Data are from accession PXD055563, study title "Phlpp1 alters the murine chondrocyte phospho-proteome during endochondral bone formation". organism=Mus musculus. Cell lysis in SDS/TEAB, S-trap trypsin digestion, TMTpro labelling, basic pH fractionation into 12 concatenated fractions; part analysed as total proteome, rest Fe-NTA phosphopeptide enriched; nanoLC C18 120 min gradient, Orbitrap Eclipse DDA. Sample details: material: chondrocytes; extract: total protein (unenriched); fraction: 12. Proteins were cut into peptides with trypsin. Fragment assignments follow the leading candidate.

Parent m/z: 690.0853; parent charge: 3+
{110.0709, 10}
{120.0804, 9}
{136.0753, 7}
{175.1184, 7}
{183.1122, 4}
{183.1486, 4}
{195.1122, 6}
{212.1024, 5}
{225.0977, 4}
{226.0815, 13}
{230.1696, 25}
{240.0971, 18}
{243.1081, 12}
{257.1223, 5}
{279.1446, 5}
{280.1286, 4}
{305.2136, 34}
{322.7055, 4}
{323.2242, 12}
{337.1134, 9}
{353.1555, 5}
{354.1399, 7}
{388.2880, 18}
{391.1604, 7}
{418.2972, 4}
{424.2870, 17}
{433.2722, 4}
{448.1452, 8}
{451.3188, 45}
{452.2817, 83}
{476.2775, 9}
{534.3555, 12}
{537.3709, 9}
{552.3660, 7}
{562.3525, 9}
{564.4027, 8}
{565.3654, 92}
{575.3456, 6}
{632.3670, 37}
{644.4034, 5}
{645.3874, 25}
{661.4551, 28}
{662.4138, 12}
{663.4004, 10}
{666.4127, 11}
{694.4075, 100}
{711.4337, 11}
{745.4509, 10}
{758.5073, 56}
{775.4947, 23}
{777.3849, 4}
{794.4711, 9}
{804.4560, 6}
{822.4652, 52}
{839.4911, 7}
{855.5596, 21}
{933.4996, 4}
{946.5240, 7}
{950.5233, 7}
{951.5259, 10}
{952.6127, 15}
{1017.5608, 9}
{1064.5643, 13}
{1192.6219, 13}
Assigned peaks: 451.32 -> y1, 564.40 -> y2, 661.46 -> y3, 758.51 -> y4, 855.56 -> y5, 952.61 -> y6, 476.28 -> b2, 575.35 -> b3, 632.37 -> b4, 745.45 -> b5, 946.52 -> b8, 1017.56 -> b9, 305.21 -> tag ion
Rank 1: (+304.21)-GNVGIGGSAVPPPPIK(+304.21)
Probability: 0.99
Modified residues: a TMTpro tag on the N-terminus and a TMTpro tag on K16
Elemental formula: C82[13C]14H160N20[15N]4O25
Error: +0.2 ppm
Bond coverage: 12 of 15
Species: Mus musculus
Neutral mass: 2067.234 Da